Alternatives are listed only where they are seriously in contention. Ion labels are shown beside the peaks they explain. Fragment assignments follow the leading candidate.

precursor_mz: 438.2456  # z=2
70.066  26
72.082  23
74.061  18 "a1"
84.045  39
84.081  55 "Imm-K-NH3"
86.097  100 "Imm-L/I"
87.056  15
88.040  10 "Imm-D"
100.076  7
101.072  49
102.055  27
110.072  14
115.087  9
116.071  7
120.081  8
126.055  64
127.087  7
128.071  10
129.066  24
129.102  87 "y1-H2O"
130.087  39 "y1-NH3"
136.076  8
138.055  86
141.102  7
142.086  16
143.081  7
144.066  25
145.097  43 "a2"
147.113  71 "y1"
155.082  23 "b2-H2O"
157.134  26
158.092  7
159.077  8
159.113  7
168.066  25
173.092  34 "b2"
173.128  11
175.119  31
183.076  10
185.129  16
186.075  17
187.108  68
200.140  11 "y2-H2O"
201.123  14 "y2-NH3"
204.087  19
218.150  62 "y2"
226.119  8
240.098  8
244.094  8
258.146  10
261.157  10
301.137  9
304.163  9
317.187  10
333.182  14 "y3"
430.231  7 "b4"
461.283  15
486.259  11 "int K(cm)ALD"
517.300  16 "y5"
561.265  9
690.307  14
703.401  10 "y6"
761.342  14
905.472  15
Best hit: TAK(cm)ALDAK
Confidence: moderate, 75%
Other candidates: other, very weak, 25%

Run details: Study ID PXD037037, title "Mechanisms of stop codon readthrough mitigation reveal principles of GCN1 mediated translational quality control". Organisms in this study: Caenorhabditis elegans and Homo sapiens. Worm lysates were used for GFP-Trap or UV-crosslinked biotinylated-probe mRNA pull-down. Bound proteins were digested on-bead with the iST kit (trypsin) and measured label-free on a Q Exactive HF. For digestion, trypsin was used. Instrument used: Q Exactive HF. Fragmentation used: HCD.